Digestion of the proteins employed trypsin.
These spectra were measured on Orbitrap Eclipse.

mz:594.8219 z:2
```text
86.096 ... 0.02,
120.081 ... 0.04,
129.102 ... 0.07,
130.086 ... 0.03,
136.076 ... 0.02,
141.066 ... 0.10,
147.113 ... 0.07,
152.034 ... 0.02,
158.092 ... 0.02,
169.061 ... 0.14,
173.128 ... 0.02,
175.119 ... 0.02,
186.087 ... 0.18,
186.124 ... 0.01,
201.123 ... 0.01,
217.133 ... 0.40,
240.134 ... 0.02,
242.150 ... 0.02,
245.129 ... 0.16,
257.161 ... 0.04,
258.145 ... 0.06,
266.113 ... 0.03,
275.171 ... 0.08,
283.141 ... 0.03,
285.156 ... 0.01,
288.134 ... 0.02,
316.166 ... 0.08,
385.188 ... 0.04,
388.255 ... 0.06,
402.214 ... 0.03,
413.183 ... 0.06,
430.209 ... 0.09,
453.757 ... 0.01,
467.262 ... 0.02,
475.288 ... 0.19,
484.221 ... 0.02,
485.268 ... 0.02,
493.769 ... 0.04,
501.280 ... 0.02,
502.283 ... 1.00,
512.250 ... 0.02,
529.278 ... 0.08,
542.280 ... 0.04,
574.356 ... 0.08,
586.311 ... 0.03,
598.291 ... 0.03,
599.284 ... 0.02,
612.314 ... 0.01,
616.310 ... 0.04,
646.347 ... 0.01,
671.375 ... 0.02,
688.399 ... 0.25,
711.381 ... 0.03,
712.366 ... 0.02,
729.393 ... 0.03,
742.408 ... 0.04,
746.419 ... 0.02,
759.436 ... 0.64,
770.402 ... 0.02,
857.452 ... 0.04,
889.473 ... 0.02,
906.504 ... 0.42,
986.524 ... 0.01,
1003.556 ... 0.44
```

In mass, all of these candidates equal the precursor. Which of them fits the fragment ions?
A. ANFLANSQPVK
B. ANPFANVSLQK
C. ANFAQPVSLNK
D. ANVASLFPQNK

Option B, ANPFANVSLQK. Number of matched b and y ions: 4 for A, 14 for B, 4 for C and 6 for D.

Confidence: firm, 99%
Assignments: 86.096 [imm. L/I]; 120.081 [imm. F]; 129.102 [y1-H2O+]; 130.086 [y1-NH3+]; 147.113 [y1+]; 158.092 [a2+]; 169.061 [b2-NH3+]; 173.128 [internal SL-CO]; 186.087 [b2+]; 201.123 [internal SL]; 217.133 [internal PF-CO]; 242.150 [internal LQ]; 245.129 [internal PF]; 257.161 [y2-H2O+]; 258.145 [y2-NH3+]; 266.113 [b3-NH3+]; 275.171 [y2+]; 283.141 [b3+]; 285.156 [internal ANV]; 316.166 [internal PFA]; 388.255 [y3+]; 402.214 [a4+]; 413.183 [b4-NH3+]; 430.209 [b4+]; 453.757 [y8++]; 475.288 [y4+]; 484.221 [b5-NH3+]; 493.769 [y9-NH3++]; 502.283 [y9++]; 529.278 [internal PFANV]; 574.356 [y5+]; 586.311 [p-NH3++]; 616.310 [internal PFANVS]; 671.375 [y6-NH3+]; 688.399 [y6+]; 742.408 [y7-NH3+]; 759.436 [y7+]; 889.473 [y8-NH3+]; 906.504 [y8+]; 986.524 [y9-NH3+]; 1003.556 [y9+]